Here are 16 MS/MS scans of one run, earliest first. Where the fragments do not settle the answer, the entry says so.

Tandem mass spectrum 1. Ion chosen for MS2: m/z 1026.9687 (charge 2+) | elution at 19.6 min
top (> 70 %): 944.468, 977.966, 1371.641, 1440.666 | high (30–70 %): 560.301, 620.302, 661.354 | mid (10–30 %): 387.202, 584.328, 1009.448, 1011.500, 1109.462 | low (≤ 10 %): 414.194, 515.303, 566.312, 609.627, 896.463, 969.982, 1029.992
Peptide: ILC(cam)KS(ph)PQSDPADTPTNTK
Chance of being right: 0.90
Competing matches: none
Chemical formula: C82H138N23O34PS
Precursor mass error: -0.3 ppm
Bonds covered: 6 of 17
Order not fixed by the main ion series: I1-C3, P6-D9, P10-D12, P14-K18
Peak labels:
560.301: y5
661.354: y6
944.468: y9
1371.641: y13
387.202: b3
515.303: b4
1109.462: b9
1440.666: y14-H3PO4
584.328: b5-H3PO4
896.463: b8-H3PO4
1011.500: b9-H3PO4
977.966: parent-H3PO4^2+

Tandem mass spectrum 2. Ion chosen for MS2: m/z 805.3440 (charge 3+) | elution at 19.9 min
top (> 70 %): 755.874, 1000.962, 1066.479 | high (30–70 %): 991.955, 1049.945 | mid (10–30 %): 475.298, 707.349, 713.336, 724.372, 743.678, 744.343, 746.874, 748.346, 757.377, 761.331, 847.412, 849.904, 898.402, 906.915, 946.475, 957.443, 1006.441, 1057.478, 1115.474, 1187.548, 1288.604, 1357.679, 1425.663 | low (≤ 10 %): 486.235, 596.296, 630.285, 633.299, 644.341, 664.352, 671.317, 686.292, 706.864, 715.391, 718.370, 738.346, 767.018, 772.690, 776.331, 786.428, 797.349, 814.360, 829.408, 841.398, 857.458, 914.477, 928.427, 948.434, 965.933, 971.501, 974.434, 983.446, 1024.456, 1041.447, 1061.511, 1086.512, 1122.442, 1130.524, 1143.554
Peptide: SPMSTNSSVHTGS(ph)DVEQDAEKK
Chance of being right: 0.90
Competing matches: SPMSTNSSVHT(ph)GSDVEQDAEKK 0.10
The doubt is over which residue is modified.
Chemical formula: C93H153N28O43PS
Precursor mass error: -0.1 ppm
Bonds covered: 8 of 21
Order not fixed by the main ion series: T5-S13, Q17-K22
Peak labels for the leading candidate:
718.370: y6
847.412: y7
946.475: y8
1061.511: y9
1006.441: y18^2+
1049.945: y19^2+
1115.474: y20^2+
776.331: y21^3+
829.408: y7-H2O
1130.524: y10-H3PO4
1187.548: y11-H3PO4
1288.604: y12-H3PO4
1425.663: y13-H3PO4
713.336: y13-H3PO4^2+
849.904: y16-H3PO4^2+
906.915: y17-H3PO4^2+
957.443: y18-H3PO4^2+
1000.962: y19-H3PO4^2+
1041.447: y19-NH3^2+
1066.479: y20-H3PO4^2+
772.690: parent-H3PO4^3+

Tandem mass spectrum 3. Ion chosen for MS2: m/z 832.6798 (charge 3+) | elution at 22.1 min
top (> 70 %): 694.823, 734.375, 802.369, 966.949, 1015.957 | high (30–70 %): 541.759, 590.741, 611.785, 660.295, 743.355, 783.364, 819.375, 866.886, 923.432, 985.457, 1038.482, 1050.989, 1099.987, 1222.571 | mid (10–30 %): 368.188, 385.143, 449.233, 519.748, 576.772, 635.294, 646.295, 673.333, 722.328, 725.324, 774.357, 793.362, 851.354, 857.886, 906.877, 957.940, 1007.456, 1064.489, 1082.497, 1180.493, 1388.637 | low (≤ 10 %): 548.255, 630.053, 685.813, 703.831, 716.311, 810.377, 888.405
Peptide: AQS(ph)VSLEGSAPS(ph)PSPMHSHHHR
Chance of being right: 0.90
Competing matches: AQSVS(ph)LEGSAPS(ph)PSPMHSHHHR 0.05
The doubt is over which residue is modified.
Chemical formula: C97H152N34O38P2S
Precursor mass error: -1.1 ppm
Bonds covered: 6 of 21
Order not fixed by the main ion series: A1-E7, G8-S12, P13-S14, P15-M16, S18-H19, H20-R22
Peak labels for the leading candidate:
449.233: y3
673.333: y5
810.377: y6
1038.482: y8
519.748: y8^2+
1222.571: y10
611.785: y10^2+
851.354: y15^2+
793.362: y6-NH3
923.432: y7-H2O
646.295: y11-H3PO4^2+
1388.637: y12-H3PO4
694.823: y12-H3PO4^2+
802.369: y15-H3PO4^2+
866.886: y16-H3PO4^2+
966.949: y18-H3PO4^2+
1099.987: y20-H3PO4^2+
368.188: b4-H3PO4
906.877: b18-H3PO4^2+

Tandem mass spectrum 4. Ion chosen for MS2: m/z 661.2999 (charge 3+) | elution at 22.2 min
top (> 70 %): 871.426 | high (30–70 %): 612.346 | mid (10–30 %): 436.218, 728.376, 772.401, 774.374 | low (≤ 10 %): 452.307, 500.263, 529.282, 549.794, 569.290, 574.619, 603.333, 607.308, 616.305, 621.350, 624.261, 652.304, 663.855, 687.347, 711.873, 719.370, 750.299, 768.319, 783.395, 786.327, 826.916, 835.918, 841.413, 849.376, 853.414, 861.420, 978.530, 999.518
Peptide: SGSS(ph)QELDVKPSASPQER
Chance of being right: 0.40
Competing matches: SGS(ph)SQELDVKPSASPQER 0.35; S(ph)GSSQELDVKPSASPQER 0.25
The doubt is over which residue is modified.
Peak labels for the leading candidate:
529.282: y4
616.305: y5
687.347: y6
774.374: y7
871.426: y8
436.218: y8^2+
999.518: y9
500.263: y9^2+
549.794: y10^2+
607.308: y11^2+
663.855: y12^2+
728.376: y13^2+
853.414: y8-H2O
719.370: y13-H2O^2+
783.395: y14-H2O^2+
826.916: y15-H3PO4^2+
786.327: b8-H3PO4

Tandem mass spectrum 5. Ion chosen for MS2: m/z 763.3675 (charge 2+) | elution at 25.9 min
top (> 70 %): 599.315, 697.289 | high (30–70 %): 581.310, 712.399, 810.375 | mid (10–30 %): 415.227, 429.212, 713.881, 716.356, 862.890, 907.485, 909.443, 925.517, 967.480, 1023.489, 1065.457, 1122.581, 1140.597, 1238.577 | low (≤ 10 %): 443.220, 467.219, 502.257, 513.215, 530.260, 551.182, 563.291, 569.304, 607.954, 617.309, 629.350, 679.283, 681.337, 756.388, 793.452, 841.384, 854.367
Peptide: TSVSQNVIPSS(ph)AQK
Chance of being right: 0.65
Competing matches: TSVSQNVIPS(ph)SAQK 0.30
The doubt is over which residue is modified.
Peak labels for the leading candidate:
697.289: y6
810.375: y7
909.443: y8
1023.489: y9
1238.577: y11
716.356: b7
415.227: y4-H3PO4
502.257: y5-H3PO4
599.315: y6-H3PO4
679.283: y6-H2O
712.399: y7-H3PO4
925.517: y9-H3PO4
1140.597: y11-H3PO4
429.212: internal VSQN
551.182: internal PSS(ph)AQ

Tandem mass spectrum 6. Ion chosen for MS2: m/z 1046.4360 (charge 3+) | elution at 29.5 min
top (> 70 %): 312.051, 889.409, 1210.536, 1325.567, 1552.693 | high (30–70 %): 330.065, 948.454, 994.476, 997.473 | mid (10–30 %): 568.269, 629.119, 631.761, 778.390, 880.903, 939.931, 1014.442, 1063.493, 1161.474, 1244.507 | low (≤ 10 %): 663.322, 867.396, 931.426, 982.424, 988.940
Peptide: GS(ph)PSHSKS(ph)PAYTPQNLDSESESGSSIAEK
Chance of being right: 0.50
Competing matches: GSPS(ph)HSKS(ph)PAYTPQNLDSESESGSSIAEK 0.15; GSPSHS(ph)KS(ph)PAYTPQNLDSESESGSSIAEK 0.10
The doubt is over which residue is modified.
Peak labels for the leading candidate:
778.390: y8
994.476: y10
1210.536: y12
1325.567: y13
1552.693: y15
889.409: y17^2+
939.931: y18^2+
880.903: y17-NH3^2+
931.426: y18-NH3^2+
663.322: b7-H3PO4
1161.474: b11-H3PO4
631.761: b12-H3PO4^2+
568.269: internal PQNLD

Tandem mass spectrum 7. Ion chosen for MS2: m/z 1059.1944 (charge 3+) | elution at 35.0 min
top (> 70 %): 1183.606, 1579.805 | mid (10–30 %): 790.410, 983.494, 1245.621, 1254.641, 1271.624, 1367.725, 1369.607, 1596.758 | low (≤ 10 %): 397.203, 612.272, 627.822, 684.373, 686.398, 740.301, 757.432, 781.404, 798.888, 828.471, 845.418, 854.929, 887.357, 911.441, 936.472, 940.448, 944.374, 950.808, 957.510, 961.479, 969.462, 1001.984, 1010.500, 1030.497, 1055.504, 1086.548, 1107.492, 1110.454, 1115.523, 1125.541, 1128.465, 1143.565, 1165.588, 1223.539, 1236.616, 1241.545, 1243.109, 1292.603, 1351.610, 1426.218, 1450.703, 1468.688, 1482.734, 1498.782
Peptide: VKPPPS(ph)PTTEGPSLQPDLAPEEAAGTQRPK
Chance of being right: 0.80
Competing matches: none
Peak labels:
686.398: y6
757.432: y7
828.471: y8
957.510: y9
1086.548: y10
1183.606: y11
1254.641: y12
627.822: y12^2+
1367.725: y13
684.373: y13^2+
1482.734: y14
1579.805: y15
790.410: y15^2+
1245.621: y24^2+
1468.688: b14
1596.758: b15
798.888: b15^2+
961.479: b18^2+
1165.588: y11-H2O
1236.616: y12-H2O
781.404: y15-H2O^2+
845.418: y16-H2O^2+
1450.703: b14-H2O
1498.782: b15-H3PO4

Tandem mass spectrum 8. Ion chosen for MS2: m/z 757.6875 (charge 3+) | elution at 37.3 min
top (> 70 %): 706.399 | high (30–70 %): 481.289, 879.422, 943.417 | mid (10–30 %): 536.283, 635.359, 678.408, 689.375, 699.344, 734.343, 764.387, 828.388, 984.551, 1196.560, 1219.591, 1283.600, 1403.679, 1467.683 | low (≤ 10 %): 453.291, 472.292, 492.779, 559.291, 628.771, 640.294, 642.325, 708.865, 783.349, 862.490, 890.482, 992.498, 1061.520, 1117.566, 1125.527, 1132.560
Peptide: QRPVPQPSSAS(ph)LDEYTLM(ox)R
Chance of being right: 0.55
Competing matches: QRPVPQPSS(ph)ASLDEYTLM(ox)R 0.35; QRPVPQPS(ph)SASLDEYTLM(ox)R 0.05
The doubt is over which residue is modified.
Peak labels for the leading candidate:
536.283: y4
699.344: y5
828.388: y6
943.417: y7
481.289: b4
706.399: b6
890.482: b8
764.387: y6-CH4SO
879.422: y7-CH4SO
992.498: y8-CH4SO
1125.527: y9-H3PO4
1196.560: y10-H3PO4
1283.600: y11-H3PO4
1467.683: y13-H3PO4
734.343: y13-H3PO4^2+
689.375: b6-NH3
1117.566: b11-H3PO4
559.291: b11-H3PO4^2+
453.291: a4
862.490: a8

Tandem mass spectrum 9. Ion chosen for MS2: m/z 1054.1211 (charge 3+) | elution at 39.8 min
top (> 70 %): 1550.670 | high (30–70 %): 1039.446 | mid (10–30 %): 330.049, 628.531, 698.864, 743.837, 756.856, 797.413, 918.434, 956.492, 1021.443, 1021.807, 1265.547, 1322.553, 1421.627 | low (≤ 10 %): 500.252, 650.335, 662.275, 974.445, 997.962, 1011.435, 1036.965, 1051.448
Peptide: SLGYHGSSYSPEGVEPVS(ph)PVSS(ph)PSLTHDK
Chance of being right: 0.70
Competing matches: SLGYHGSSYSPEGVEPVS(ph)PVS(ph)SPSLTHDK 0.10; SLGYHGSSYSPEGVEPVSPVS(ph)S(ph)PSLTHDK 0.05
The doubt is over which residue is modified.
Peak labels for the leading candidate:
500.252: y4
797.413: y7
1051.448: y9
1039.446: b10
1265.547: b12
1322.553: b13
1421.627: b14
1550.670: b15
756.856: y14-H3PO4^2+
1021.443: b10-H2O

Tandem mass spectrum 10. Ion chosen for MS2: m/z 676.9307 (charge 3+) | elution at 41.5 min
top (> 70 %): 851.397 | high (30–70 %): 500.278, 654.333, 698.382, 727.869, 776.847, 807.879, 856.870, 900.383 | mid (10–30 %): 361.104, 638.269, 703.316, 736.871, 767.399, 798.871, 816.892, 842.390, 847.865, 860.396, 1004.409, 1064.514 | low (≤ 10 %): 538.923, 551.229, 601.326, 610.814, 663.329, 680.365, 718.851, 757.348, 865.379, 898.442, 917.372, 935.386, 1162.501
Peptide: MSC(cam)FSRPS(ph)MS(ph)PTPLDR
Chance of being right: 0.50
Competing matches: MSC(cam)FS(ph)RPSMS(ph)PTPLDR 0.45
The doubt is over which residue is modified.
Peak labels for the leading candidate:
500.278: y4
601.326: y5
698.382: y6
865.379: y7
680.365: y6-H2O
767.399: y7-H3PO4
898.442: y8-H3PO4
1162.501: y10-H3PO4
703.316: y12-H3PO4^2+
776.847: y13-H3PO4^2+
856.870: y14-H3PO4^2+
900.383: y15-H3PO4^2+
361.104: b3-H2O
935.386: b8-H3PO4

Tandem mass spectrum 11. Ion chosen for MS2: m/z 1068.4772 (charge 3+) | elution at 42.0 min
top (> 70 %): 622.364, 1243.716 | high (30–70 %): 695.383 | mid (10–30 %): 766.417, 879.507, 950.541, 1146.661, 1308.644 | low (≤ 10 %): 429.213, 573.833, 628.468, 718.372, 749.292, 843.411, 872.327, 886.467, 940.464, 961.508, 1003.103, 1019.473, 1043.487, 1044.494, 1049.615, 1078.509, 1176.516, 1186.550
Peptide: AEPAS(ph)PDS(ph)PKGSSETETEPPVALAPGPAPTR
Chance of being right: 0.15
Competing matches: AEPAS(ph)PDSPKGSS(ph)ETETEPPVALAPGPAPTR 0.10; AEPAS(ph)PDSPKGS(ph)SETETEPPVALAPGPAPTR 0.05; AEPASPDS(ph)PKGSS(ph)ETETEPPVALAPGPAPTR 0.05
The doubt is over which residue is modified.
Peak labels for the leading candidate:
695.383: y7
766.417: y8
879.507: y9
950.541: y10
1049.615: y11
1146.661: y12
573.833: y12^2+
1243.716: y13
622.364: y13^2+

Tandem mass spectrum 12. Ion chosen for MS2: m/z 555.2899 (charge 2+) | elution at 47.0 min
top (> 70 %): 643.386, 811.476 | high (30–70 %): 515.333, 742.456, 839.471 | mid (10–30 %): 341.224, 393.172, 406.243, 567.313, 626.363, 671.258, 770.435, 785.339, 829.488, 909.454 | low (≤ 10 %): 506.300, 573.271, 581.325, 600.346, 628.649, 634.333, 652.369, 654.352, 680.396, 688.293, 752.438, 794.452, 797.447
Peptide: SLS(ph)VQNLIR
Chance of being right: 0.98
Competing matches: none
Chemical formula: C44H81N14O17P
Precursor mass error: +1.0 ppm
Bonds covered: 4 of 8
Order not fixed by the main ion series: S1-L2, N6-R9
Peak labels:
515.333: y4
643.386: y5
742.456: y6
909.454: y7
626.363: y5-NH3
811.476: y7-H3PO4
406.243: y7-H3PO4^2+
506.300: parent-H3PO4^2+

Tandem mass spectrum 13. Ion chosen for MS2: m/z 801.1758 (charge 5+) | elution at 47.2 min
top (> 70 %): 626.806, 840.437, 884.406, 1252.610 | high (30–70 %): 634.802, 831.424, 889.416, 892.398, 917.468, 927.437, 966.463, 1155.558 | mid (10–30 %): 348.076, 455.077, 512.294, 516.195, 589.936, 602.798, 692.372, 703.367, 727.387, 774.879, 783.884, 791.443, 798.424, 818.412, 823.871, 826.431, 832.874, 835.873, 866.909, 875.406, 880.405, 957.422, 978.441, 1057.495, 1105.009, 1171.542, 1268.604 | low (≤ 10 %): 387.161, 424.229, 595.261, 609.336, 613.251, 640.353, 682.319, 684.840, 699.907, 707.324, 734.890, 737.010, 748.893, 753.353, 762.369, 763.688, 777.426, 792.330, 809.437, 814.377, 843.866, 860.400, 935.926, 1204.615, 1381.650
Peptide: NS(ph)PVTKT(ph)PPRDLPTIP(ox)GVTSPSSDEPPMEASQSHLR
Chance of being right: 0.60
Competing matches: NS(ph)PVTKT(ph)PPRDLPTIPGVTSP(ox)SSDEPPMEASQSHLR 0.15; NS(ph)PVTKT(ph)PPRDLPTIPGVTSPSSDEPPM(ox)EASQSHLR 0.10
The doubt is over which residue is modified.
Peak labels for the leading candidate:
512.294: y4
640.353: y5
727.387: y6
798.424: y7
1155.558: y10
1252.610: y11
626.806: y11^2+
1381.650: y12
835.873: y15^2+
884.406: y16^2+
589.936: y16^3+
978.441: y18^2+
1268.604: y24^2+
832.874: b14^2+
889.416: b15^2+
682.319: y12-H2O^2+
875.406: y16-H2O^2+
609.336: b6-H3PO4
684.840: b12-H3PO4^2+
783.884: b14-H3PO4^2+
823.871: b14-H2O^2+
840.437: b15-H3PO4^2+
880.405: b15-H2O^2+
516.195: internal PSSDE
613.251: internal PSSDEP

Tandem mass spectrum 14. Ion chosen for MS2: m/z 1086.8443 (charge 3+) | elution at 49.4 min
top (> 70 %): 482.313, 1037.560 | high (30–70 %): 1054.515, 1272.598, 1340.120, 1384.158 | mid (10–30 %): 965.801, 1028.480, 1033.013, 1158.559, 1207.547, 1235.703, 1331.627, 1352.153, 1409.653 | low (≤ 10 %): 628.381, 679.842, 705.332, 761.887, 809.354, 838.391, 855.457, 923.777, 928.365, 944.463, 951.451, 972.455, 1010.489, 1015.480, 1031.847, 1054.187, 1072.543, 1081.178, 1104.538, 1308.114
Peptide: S(ph)PVKPM(ox)DSITSPSIAELHNSVTNC(cam)DPPLR
Chance of being right: 0.85
Competing matches: none
Chemical formula: C134H221N38O50PS2
Precursor mass error: +0.4 ppm
Bonds covered: 10 of 28
Order not fixed by the main ion series: S1-V3, P5-I9, T10-S11, P12-E16, S20-V21, T22-D25, P26-R29
Peak labels:
482.313: y4
972.455: y8
1158.559: y10
1272.598: y11
1409.653: y12
705.332: y12^2+
761.887: y13^2+
1010.489: y18^2+
1104.538: y20^2+
1384.158: y25^2+
965.801: y26^3+
1352.153: y25-CH4SO^2+
1054.515: b10-H3PO4
1340.120: b25-H3PO4^2+
1054.187: parent-H3PO4^3+
1081.178: parent-NH3^3+

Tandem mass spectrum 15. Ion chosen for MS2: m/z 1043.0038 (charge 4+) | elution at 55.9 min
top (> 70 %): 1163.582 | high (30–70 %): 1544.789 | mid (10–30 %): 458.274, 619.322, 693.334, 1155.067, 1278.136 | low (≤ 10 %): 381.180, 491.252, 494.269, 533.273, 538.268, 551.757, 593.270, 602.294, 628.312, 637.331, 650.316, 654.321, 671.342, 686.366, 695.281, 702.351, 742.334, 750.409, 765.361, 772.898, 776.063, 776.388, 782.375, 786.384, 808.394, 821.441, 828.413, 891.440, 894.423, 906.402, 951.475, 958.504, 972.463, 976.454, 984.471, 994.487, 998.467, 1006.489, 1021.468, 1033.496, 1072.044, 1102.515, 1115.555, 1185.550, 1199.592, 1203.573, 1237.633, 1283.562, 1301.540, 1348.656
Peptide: S(ph)PPVQPHT(ph)PVTISLGTAPSLQNNQPVEFNHAINYVNK
Chance of being right: 0.90
Competing matches: none
Chemical formula: C179H280N50O61P2
Precursor mass error: +1.0 ppm
Bonds covered: 9 of 36
Order not fixed by the main ion series: S1-T11, I12-L14, G15-A17, P18-Q24, P25-V26, E27-N29, N33-K37
Peak labels:
637.331: y5
750.409: y6
821.441: y7
958.504: y8
1348.656: y11
1544.789: y13
772.898: y13^2+
1163.582: y20^2+
776.063: y20^3+
1278.136: y23^2+
1301.540: b11
828.413: y14-NH3^2+
1006.489: y17-NH3^2+
1155.067: y20-NH3^2+
491.252: b5-H3PO4
906.402: b8-H3PO4
1102.515: b10-H3PO4
551.757: b10-H3PO4^2+
1203.573: b11-H3PO4
702.351: b13-H3PO4^2+
742.334: b13-H2O^2+
654.321: internal PSLQNN

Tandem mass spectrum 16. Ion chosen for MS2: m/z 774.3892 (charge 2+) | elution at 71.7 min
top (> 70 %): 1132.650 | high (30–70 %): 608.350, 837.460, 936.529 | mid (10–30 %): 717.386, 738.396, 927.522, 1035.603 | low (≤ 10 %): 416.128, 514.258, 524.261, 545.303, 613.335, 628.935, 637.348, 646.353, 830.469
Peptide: AYT(ph)PVVVTLWYR
Chance of being right: 0.99
Competing matches: none
Chemical formula: C72H107N16O20P
Precursor mass error: +3.4 ppm
Bonds covered: 7 of 11
Order not fixed by the main ion series: A1-T3, W10-R12
Peak labels:
524.261: y3
637.348: y4
738.396: y5
837.460: y6
936.529: y7
1035.603: y8
1132.650: y9
416.128: b3
608.350: y10-H3PO4^2+
514.258: b5-H3PO4
613.335: b6-H3PO4

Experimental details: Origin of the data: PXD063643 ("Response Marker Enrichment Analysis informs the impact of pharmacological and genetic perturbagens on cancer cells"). Sampled organism(s): Homo sapiens. This study builds and validates an enrichment method, Response Marker Enrichment Analysis, for inferring the effects of drugs on cancer cells from proteomics data. In this phosphoproteomics set, three acute myeloid leukaemia cell lines (P31/FUJ, MV4-11, HL-60) were treated with cytarabine for 2, 6 or 24 hours or left as controls, in triplicate, to build compound activity marker signatures. The enzyme used for digestion was trypsin. Analysis was carried out on Q Exactive.